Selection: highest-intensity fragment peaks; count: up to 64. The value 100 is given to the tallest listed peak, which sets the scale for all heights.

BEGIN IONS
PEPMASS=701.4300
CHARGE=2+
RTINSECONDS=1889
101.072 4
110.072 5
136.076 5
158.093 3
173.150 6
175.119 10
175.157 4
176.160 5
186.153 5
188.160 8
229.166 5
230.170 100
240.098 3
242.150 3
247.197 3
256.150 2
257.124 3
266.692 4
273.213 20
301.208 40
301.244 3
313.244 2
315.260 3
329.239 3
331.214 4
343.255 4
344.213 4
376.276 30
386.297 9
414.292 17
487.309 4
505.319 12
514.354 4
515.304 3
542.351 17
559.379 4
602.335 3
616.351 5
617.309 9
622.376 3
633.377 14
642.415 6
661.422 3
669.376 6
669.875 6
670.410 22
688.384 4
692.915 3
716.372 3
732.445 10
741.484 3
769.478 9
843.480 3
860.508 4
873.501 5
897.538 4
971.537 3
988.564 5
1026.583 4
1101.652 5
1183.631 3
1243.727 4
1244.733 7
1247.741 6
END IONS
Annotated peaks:
ion	m/z
y1	376.28
y2	505.32
y3	633.38
y4	732.45
y5	860.51
y6	988.56
y7	1101.65
b1	301.21
b2	414.29
b3	542.35
b4	670.41
b5	769.48
b6	897.54
b7	1026.58
y2-H2O	487.31
y3-NH3	616.35
y5-NH3	843.48
y6-NH3	971.54
a1	273.21
a2	386.30
a3	514.35
a4	642.42
a5	741.48
prec-NH3^2+	692.92
internal IQ	242.15
internal QQ	257.12
Imm-Q	101.07
whole tag	230.17
Proposed sequence: [TMT6plex]-AIQQVQEK[TMT6plex] - near certain, 99%
Modifications: a TMT 6/10/11-plex tag on the N-terminus and a TMT 6/10/11-plex tag on K8
Mass error: +4.4 ppm
Share of listed intensity explained: 69%
Bonds covered: 7 of 7
From protein: Nuclear mitotic apparatus protein 1 (Numa1, E9Q7G0)
Residues: 871-878
Neutral mass: 1400.845 Da
Residues the ladder does not order: none

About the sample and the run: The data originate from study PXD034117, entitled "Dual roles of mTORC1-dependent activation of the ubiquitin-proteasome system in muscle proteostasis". The biological material was derived from Mus musculus. Sample conditions: material: skeletal muscle. Proteins were digested with trypsin. What were the spectra measured on? Q Exactive HF.